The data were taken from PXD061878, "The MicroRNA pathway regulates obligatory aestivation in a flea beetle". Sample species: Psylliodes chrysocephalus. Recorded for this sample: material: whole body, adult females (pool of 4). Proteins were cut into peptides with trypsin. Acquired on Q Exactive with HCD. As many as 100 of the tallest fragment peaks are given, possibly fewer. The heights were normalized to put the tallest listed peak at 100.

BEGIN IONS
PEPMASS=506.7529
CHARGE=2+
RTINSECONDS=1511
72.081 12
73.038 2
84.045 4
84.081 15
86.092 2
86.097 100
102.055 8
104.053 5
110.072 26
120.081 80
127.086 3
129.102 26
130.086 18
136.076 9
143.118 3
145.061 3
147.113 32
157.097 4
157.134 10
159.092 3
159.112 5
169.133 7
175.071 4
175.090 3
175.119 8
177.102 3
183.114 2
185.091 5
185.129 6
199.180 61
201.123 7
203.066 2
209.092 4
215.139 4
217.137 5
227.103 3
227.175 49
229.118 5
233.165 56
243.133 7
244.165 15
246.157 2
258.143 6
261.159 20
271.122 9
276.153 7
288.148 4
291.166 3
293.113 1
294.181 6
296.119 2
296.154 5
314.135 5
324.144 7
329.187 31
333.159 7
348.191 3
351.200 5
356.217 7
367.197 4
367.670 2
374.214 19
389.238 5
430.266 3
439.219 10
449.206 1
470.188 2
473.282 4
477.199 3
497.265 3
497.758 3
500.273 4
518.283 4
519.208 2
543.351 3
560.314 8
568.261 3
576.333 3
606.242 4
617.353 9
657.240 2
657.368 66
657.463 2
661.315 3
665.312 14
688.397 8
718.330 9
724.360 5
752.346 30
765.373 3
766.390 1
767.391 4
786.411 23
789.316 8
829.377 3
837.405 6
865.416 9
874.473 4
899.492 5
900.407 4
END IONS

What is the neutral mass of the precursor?
1011.491 Da, obtained as 2 × (m/z − 1.00728).

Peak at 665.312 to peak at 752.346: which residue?
A difference of 87.034 is observed; it matches serine (S), residue mass 87.032.

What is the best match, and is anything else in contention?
{"FLSPEYEK": "99%"}

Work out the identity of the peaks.
86.10 [L/I immonium], 120.08 [F immonium], 233.17 [a2], 147.11 [y1], 752.35 [y6], 129.10 [y1-H2O], 261.16 [b2], 130.09 [y1-NH3], 84.08 [K-NH3 immonium], 665.31 [y5], 439.22 [y3], 136.08 [Y immonium], 102.06 [E immonium], 333.16 [y5^2], 276.15 [y2], 258.14 [y2-H2O], 314.14 [int(SPE)], 84.05 [E-H2O immonium], 477.20 [int(SPEY)], 348.19 [b3], 568.26 [y4], 519.21 [int(PEYE)], 367.67 [y6-H2O^2]

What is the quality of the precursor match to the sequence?
Calculation gives m/z 506.7529, hence an error of -0.1 ppm.

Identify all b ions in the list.
b2 and b3.